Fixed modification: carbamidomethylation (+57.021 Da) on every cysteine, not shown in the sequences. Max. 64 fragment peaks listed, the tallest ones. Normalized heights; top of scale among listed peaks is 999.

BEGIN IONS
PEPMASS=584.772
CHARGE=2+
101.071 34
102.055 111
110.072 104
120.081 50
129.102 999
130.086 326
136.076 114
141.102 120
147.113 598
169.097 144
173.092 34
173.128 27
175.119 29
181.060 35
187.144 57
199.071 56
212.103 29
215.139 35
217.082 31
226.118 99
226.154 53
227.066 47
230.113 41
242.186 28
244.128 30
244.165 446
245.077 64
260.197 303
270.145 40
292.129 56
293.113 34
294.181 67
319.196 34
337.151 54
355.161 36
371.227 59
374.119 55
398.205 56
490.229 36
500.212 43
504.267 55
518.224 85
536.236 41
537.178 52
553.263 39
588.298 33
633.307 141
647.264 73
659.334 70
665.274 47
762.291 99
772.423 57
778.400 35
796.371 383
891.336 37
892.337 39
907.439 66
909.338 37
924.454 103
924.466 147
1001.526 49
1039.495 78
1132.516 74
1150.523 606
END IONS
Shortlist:
1. EDKYEDEIK - very high, 99%
PTMs: none
Matched intensity: 60%
Bonds covered: 7 of 8
Stretches of unproven order: D6-E7
Peak labels: 102.055 a(1)+; 129.102 y(1)-H2O+; 130.086 y(1)-NH3+; 136.076 imm. Y; 147.113 y(1)+; 217.082 a(2)+; 227.066 b(2)-H2O+; 242.186 y(2)-H2O+; 244.128 int DK; 245.077 b(2)+; 260.197 y(2)+; 293.113 int YE; 355.161 b(3)-H2O+; 371.227 y(3)-H2O+; 374.119 int EDE; 504.267 y(4)+; 518.224 b(4)-H2O+; 536.236 b(4)+; 537.178 int YEDE; 633.307 y(5)+; 647.264 b(5)-H2O+; 665.274 b(5)+; 762.291 b(6)-H2O+; 796.371 y(6)+; 891.336 b(7)-H2O+; 892.337 b(7)-H2O+ iso1; 907.439 y(7)-NH3+; 909.338 b(7)+; 924.466 y(7)+; 1039.495 y(8)+

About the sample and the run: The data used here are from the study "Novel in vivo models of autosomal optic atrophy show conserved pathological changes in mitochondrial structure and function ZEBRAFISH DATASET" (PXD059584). Sampled organism(s): Danio rerio. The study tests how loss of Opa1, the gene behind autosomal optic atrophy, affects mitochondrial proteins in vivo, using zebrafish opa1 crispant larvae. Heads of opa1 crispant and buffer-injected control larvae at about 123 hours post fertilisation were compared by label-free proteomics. Recorded for this sample: material: larval heads. Digestion was done with trypsin. What were the spectra measured on? Q Exactive. Where isotope peaks gave a fragment's charge, it was converted to its singly charged m/z.